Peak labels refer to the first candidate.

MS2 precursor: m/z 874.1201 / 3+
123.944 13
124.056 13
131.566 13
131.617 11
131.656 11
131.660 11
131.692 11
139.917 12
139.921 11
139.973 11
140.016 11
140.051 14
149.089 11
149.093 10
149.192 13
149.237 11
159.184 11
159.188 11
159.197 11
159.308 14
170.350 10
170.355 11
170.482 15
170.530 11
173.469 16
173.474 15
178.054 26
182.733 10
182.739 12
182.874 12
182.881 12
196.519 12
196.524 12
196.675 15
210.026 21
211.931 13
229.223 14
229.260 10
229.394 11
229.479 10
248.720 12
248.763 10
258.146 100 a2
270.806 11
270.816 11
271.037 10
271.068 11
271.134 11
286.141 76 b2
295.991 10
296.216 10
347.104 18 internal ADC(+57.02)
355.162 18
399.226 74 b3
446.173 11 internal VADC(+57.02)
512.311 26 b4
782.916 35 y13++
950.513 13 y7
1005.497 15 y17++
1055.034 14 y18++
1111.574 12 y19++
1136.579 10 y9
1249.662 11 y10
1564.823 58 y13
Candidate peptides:
1. (+57.02)-DILLVADC(+57.02)VPFALADFHKDYLK, speculative
2. D(+57.02)ILLVADC(+57.02)VPFALADFHKDYLK, speculative
Precursor neutral mass: 2619.338 Da

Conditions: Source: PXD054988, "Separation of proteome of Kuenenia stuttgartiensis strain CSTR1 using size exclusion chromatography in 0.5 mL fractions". Biological source: Candidatus Kuenenia stuttgartensis. Experimental condition: run type: fraction series; strain: CSTR1; material: cell extract; extract: size exclusion fraction F18 (0.5 mL); fraction: F18. The sample was digested using trypsin. Fragment spectra were generated by HCD and measured on Orbitrap Fusion.